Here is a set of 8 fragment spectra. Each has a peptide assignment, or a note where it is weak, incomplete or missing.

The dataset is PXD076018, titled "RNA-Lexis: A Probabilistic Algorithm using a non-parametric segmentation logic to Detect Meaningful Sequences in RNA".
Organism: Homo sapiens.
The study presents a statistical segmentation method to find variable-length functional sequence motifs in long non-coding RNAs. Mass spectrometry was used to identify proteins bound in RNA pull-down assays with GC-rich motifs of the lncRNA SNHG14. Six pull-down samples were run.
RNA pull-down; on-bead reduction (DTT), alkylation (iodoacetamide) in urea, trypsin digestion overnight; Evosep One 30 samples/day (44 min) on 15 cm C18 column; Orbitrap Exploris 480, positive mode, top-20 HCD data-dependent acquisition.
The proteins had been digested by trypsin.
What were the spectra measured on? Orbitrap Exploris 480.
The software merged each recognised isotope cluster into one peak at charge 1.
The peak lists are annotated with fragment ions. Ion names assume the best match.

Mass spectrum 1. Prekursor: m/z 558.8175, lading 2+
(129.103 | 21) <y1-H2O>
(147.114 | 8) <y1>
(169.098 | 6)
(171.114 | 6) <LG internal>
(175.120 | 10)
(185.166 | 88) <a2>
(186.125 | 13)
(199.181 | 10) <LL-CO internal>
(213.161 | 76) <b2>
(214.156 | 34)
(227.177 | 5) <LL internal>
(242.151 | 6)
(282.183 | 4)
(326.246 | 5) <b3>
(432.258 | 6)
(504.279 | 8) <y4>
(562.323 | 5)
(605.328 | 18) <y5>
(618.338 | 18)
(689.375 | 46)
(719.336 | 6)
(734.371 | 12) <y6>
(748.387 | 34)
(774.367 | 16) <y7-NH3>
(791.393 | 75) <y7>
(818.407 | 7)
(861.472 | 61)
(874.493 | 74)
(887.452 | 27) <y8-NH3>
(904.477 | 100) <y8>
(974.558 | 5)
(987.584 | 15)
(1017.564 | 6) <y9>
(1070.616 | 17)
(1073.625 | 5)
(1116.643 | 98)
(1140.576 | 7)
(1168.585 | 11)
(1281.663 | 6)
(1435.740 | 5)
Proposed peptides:
- VLLGETGK[Carbamyl]EK, 0.90
Cleavages seen: 7 of 9

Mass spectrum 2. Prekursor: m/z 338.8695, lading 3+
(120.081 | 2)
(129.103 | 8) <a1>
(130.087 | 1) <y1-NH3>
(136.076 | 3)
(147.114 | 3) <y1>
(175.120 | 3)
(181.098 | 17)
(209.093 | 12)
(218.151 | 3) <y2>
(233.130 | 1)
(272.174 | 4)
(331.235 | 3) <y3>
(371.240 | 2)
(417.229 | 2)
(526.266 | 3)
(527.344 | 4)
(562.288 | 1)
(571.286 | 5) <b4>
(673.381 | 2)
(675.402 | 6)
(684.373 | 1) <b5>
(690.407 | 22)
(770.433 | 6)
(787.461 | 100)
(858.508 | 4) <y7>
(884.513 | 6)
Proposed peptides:
- [Carbamidomethyl]-VREEILAK, 0.35

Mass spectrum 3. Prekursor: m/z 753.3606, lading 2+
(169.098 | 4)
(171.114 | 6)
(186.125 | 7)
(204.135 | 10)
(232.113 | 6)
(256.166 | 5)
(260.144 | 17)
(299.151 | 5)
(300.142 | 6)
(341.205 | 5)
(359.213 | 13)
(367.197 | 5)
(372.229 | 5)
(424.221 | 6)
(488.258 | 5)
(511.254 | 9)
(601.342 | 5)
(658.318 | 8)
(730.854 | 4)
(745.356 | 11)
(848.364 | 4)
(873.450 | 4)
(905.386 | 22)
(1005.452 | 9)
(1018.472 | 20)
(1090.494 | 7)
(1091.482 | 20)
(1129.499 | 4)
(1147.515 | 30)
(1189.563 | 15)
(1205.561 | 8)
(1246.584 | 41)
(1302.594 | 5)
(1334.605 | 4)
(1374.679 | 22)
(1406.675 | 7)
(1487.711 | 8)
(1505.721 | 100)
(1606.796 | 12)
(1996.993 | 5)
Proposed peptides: unassigned

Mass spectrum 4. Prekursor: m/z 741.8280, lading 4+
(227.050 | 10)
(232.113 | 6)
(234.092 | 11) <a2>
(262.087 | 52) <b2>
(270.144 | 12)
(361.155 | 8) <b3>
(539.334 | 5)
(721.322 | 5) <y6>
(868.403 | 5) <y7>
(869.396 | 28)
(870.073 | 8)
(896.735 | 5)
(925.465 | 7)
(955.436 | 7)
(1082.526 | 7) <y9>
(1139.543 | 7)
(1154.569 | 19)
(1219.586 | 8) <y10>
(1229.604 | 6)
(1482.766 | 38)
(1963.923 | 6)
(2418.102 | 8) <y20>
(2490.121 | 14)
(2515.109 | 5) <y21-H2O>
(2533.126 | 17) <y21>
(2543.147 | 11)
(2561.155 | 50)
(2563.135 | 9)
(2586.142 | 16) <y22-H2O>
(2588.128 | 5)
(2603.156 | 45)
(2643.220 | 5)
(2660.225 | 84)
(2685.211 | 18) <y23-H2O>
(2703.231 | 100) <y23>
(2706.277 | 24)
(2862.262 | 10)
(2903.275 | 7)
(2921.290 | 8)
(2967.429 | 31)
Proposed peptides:
- TC[Carbamidomethyl]VADESHAGC[Carbamidomethyl]EK[Succinyl]SLHTLFGDELC[Carbamidomethyl]K, 0.30

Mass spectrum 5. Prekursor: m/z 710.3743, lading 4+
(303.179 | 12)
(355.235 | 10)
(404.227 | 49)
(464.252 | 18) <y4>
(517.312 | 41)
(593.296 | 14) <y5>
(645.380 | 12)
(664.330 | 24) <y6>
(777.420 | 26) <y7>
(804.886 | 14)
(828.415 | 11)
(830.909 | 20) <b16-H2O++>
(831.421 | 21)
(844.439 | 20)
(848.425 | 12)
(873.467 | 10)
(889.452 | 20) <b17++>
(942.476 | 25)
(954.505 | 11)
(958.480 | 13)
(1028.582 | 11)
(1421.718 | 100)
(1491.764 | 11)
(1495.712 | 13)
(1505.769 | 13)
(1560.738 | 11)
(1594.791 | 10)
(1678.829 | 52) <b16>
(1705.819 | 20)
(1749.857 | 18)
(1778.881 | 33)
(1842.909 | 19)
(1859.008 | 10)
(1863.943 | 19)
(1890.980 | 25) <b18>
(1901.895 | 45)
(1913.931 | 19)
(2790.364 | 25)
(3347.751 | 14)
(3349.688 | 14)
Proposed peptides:
- VIHLSNLPHSGYSDSAVLK[Carbamyl]LAEPYGK, 0.40

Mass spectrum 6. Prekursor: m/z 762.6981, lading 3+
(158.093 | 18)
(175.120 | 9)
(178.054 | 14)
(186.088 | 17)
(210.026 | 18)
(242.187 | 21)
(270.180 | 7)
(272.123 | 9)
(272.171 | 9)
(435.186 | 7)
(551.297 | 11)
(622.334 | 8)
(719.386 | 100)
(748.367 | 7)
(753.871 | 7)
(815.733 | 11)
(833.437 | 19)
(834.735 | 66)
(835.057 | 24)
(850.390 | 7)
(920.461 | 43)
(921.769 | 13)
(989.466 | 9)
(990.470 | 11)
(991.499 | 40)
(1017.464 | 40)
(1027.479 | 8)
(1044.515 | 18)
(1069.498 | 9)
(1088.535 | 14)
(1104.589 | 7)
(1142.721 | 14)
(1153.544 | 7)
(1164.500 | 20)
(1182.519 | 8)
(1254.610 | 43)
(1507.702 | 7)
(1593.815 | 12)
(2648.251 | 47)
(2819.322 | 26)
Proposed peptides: no peptide assigned

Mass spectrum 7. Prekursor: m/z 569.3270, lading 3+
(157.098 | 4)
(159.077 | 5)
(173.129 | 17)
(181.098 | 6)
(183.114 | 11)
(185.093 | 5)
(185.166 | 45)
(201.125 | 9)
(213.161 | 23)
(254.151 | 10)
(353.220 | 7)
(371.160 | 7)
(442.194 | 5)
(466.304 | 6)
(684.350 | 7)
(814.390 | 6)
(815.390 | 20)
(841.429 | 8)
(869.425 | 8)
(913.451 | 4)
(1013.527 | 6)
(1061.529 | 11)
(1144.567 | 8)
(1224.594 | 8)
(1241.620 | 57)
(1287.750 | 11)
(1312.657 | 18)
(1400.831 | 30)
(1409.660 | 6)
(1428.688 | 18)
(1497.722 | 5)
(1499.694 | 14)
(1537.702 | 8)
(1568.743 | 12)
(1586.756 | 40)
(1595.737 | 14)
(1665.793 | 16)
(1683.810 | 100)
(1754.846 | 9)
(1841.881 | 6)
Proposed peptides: no confident match

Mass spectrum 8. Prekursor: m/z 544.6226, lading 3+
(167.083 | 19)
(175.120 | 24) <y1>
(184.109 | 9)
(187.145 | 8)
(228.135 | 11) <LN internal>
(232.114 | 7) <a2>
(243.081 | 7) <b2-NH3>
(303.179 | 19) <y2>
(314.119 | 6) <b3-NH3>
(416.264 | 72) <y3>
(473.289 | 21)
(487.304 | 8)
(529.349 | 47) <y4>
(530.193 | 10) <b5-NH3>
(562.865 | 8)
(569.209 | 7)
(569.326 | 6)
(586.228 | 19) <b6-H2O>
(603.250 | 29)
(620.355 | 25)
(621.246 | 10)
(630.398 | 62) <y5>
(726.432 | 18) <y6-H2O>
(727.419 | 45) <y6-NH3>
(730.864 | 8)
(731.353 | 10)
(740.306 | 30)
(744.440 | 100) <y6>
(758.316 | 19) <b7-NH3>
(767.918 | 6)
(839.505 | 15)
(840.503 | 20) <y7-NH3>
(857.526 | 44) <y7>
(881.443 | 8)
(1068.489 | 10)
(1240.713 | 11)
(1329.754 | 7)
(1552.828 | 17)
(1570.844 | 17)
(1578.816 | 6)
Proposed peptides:
- QMADTGK[Carbamyl]LNTLLQR, 0.90
Cleavages seen: 7 of 13